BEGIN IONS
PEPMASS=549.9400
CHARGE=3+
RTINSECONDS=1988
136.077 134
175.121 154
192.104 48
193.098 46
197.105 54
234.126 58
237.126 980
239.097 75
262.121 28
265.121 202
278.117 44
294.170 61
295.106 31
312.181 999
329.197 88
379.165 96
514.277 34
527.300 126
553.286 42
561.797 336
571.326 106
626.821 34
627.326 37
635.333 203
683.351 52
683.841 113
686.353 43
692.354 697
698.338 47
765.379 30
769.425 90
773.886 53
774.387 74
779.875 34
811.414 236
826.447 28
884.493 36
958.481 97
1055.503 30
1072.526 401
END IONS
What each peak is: 175.121 [y(1)], 312.181 [y(2)], 627.326 [y(5)], 561.797 [y(9)^2+], 635.333 [y(10)^2+], 692.354 [y(11)^2+], 773.886 [y(12)^2+], 265.121 [b(2)], 379.165 [b(3)], 294.170 [y(2)-18], 553.286 [y(9)-17^2+], 626.821 [y(10)-17^2+], 683.351 [y(11)-18^2+], 683.841 [y(11)-17^2+], 765.379 [y(12)-17^2+], 237.126 [a(2)], 234.126 [internal NF-28], 262.121 [internal NF], 278.117 [internal YN], 136.077 [imm(Y)], 774.387 [y(12)^2+ M+1]
Peptide call: TYNFPQNRVTDHR
Reliability: confident, 99%
PTMs: none | Formula: C71H106N24O22 | Share of listed intensity explained: 73% | Source protein: Peptide chain release factor 1-like, mitochondrial (MTRF1L, Q9UGC7) | Protein positions: 326-338 | Observed mass: 1646.798 Da | Order not shown by the fragments: P5-R8, V9-D11

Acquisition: The sample material stems from Homo sapiens. The peptides result from digestion with trypsin. Ions fragmented via HCD.